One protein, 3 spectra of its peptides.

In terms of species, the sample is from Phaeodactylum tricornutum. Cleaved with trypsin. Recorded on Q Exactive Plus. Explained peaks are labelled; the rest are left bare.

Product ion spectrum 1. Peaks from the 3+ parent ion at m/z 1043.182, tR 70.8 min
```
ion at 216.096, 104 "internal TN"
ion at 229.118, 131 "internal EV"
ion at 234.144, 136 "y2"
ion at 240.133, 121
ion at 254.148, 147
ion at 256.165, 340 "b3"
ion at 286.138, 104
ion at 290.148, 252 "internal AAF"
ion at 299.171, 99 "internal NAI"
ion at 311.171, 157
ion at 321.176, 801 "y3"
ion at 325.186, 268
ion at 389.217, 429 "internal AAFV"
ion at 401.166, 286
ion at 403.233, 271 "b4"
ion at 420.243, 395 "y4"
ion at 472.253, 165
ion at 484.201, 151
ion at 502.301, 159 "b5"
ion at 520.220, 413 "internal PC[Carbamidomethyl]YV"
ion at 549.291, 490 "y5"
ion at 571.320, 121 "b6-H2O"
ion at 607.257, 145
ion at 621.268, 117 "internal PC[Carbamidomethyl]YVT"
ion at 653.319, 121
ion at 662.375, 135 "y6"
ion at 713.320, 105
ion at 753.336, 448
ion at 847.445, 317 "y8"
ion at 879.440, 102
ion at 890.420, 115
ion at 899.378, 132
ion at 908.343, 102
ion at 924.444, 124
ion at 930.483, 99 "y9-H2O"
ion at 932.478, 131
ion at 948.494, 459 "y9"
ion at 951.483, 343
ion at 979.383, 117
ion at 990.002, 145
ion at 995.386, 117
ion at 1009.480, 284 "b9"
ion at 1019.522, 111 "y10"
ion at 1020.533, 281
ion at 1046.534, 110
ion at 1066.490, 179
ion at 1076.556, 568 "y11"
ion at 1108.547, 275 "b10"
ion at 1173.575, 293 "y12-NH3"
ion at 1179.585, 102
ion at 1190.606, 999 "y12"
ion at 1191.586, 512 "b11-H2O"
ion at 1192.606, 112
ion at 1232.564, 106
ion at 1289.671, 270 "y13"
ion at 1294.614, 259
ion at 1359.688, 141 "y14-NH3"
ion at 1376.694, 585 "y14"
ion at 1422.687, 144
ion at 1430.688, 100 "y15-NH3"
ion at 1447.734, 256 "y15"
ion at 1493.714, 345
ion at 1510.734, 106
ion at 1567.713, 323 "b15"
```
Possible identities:
* IAAFVSPC[Carbamidomethyl]YVTGDDALASVNGATNAIEVSSK (confidence 0.99)

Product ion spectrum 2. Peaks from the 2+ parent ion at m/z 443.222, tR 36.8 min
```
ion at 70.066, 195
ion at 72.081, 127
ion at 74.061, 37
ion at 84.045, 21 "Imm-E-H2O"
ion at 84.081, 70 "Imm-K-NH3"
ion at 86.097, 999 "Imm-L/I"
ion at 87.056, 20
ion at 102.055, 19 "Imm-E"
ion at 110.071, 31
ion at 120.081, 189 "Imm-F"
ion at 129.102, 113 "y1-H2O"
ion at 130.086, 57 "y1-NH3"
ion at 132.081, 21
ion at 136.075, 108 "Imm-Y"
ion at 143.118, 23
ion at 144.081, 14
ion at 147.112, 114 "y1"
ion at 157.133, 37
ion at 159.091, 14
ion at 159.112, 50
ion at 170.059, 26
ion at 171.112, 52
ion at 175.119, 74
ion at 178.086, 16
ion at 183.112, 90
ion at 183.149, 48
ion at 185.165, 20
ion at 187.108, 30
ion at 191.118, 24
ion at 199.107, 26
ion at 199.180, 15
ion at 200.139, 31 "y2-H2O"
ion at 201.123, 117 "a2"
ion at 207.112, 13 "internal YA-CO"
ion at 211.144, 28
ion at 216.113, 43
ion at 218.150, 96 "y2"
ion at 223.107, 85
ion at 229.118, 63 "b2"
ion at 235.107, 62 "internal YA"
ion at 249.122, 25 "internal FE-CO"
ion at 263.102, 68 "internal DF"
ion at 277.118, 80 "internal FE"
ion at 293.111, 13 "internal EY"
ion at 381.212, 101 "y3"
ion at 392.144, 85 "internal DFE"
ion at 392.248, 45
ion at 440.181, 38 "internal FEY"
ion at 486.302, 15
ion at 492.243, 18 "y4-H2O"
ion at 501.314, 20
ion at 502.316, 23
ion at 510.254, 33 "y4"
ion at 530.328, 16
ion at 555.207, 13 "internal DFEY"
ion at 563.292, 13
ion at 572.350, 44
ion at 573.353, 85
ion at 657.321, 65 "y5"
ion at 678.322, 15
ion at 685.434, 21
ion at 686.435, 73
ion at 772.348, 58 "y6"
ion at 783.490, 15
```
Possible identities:
* LDFEYAK (confidence 0.99)

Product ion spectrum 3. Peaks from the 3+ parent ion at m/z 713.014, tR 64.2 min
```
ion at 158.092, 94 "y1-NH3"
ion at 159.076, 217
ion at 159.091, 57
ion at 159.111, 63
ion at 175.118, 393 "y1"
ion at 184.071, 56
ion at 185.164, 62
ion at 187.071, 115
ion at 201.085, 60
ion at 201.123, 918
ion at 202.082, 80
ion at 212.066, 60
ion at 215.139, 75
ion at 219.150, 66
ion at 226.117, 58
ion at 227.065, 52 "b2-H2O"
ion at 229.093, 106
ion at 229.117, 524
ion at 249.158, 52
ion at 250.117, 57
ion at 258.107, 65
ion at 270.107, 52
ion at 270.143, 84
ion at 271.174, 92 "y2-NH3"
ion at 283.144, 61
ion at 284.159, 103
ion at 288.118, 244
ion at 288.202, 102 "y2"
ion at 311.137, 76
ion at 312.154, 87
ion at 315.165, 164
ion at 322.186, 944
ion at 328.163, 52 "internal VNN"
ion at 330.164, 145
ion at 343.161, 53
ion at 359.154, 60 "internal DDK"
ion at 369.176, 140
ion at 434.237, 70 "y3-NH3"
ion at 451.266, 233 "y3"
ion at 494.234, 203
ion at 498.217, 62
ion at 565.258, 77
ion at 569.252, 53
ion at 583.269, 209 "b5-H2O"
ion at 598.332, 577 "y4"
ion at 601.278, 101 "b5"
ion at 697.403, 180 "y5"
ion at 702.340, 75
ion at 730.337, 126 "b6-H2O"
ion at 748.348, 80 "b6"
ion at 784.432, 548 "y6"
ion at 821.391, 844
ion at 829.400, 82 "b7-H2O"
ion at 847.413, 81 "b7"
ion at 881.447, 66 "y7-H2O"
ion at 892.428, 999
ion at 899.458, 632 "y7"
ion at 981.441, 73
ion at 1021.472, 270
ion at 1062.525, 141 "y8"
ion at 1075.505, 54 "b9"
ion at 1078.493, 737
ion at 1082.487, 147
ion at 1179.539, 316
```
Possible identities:
* EDDKIFVNNYDSVFYIR (confidence 0.99)

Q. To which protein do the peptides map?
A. Homoserine dehydrogenase (PTTT1_LOCUS54765, A0A8J9TFZ9).

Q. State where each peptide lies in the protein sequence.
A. LDFEYAK (256-262), IAAFVSPCYVTGDDALASVNGATNAIEVSSK (282-312), EDDKIFVNNYDSVFYIR (354-370).

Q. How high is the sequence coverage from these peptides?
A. The peptides cover 55 of the 432 residues, i.e. 13%.